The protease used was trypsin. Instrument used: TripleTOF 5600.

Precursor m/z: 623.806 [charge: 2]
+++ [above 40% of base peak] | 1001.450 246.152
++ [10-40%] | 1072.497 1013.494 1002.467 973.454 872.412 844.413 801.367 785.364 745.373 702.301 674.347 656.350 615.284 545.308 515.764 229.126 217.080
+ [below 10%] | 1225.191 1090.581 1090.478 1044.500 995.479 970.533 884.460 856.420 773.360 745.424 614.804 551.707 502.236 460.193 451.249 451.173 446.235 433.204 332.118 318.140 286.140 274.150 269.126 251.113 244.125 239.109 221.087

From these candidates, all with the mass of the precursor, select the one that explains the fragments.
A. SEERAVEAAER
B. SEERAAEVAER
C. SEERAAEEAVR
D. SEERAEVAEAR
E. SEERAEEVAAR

Option D, SEERAEVAEAR. Matching b and y ions: 9 for A, 7 for B, 6 for C, 13 for D and 10 for E.

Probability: 99%
Fragment annotation: b2 at 217.080 | y2-NH3 at 229.126 | y2 at 246.152 | y4 at 446.235 | y8^2 at 451.249 | y9^2 at 515.764 | y5 at 545.308 | prec-H2O^2 at 614.804 | prec-NH3^2 at 615.284 | y6 at 674.347 | b6 at 702.301 | y7 at 745.373 | b7 at 801.367 | a8 at 844.413 | b8 at 872.412 | y8-NH3 at 884.460 | a9 at 973.454 | b9 at 1001.450 | y9-NH3 at 1013.494 | b10 at 1072.497